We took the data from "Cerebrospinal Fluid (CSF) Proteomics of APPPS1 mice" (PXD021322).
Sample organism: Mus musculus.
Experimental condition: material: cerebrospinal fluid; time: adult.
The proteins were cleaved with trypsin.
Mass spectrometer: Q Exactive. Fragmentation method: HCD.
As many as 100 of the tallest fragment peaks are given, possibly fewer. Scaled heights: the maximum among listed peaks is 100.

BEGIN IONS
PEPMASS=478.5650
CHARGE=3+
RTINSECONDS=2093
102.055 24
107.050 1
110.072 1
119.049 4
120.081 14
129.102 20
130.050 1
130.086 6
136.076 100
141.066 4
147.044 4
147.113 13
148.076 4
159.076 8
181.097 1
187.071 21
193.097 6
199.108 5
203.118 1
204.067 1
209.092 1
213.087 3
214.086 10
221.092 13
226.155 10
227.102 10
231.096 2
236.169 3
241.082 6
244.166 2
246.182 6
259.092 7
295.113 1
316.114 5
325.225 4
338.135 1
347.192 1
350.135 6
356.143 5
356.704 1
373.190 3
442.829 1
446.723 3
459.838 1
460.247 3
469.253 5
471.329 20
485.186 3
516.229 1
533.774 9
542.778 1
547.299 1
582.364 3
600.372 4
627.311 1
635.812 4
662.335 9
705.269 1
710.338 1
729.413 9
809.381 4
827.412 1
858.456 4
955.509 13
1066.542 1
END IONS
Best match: YGEEPEEEPKVK - confident
Mods: none | Molecular formula: C63H96N14O24 | Share of listed intensity explained: 81% | Cleavages seen: 10 of 11 | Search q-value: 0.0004
Peak annotations: 147.113: y1, 246.182: y2, 471.329: y4, 236.169: y4++, 600.372: y5, 729.413: y6, 858.456: y7, 955.509: y8, 542.778: y9++, 635.812: y11++, 221.092: b2, 350.135: b3, 705.269: b6, 129.102: y1-H2O, 130.086: y1-NH3, 582.364: y5-H2O, 469.253: y8-H2O++, 1066.542: y9-H2O, 533.774: y9-H2O++, 193.097: a2, 159.076: int. GE-CO, 187.071: int. GE, 199.108: int. EP-CO, 209.092: int. EP-H2O, 226.155: int. PK, 227.102: int. EP, 231.096: int. EE-CO, 241.082: int. EE-H2O, 259.092: int. EE, 316.114: int. GEE, 325.225: int. PKV, 338.135: int. EEP-H2O, 356.143: int. EEP, 485.186: int. EEPE, 710.338: int. PEEEPK, 102.055: E immonium, 136.076: Y immonium